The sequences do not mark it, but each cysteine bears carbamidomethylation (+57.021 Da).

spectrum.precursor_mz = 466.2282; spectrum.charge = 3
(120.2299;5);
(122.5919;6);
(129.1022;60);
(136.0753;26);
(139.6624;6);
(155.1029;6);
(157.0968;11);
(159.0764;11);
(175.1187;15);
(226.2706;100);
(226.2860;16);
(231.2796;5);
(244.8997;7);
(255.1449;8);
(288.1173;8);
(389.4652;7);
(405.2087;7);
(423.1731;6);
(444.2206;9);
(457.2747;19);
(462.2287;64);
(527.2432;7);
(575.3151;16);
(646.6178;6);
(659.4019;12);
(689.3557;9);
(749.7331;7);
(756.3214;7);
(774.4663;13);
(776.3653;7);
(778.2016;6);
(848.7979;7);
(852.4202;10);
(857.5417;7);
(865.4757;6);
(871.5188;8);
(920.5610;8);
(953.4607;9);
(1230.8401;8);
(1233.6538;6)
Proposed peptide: GVTGETYNIGTER
Estimated probability: 99%
PTMs: none
Precursor error: -0.2 ppm
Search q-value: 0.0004
Source protein: NAD(P)-binding domain-containing protein (CHLRE_02g083800v5, A0A2K3E0N9)
Residues: 253-265
Taxon: Chlamydomonas reinhardtii
Neutral mass: 1395.663 Da
Fragment matches: [(175.1187, "y(1)"), (405.2087, "y(3)"), (462.2287, "y(4)"), (575.3151, "y(5)"), (689.3557, "y(6)"), (852.4202, "y(7)"), (953.4607, "y(8)"), (157.0968, "b(2)"), (444.2206, "y(4)-18"), (527.2432, "b(6)-18"), (129.1022, "a(2)"), (159.0764, "internal-TG"), (288.1173, "internal-TGE"), (136.0753, "Imm-Y")]

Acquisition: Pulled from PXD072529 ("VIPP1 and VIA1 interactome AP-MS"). Species in the dataset: Synechocystis sp. PCC 6803 and Chlamydomonas reinhardtii. The sample: extract: co-immunoprecipitation eluate, in-gel trypsin digest. Proteolysis: trypsin. Fragmentation | HCD.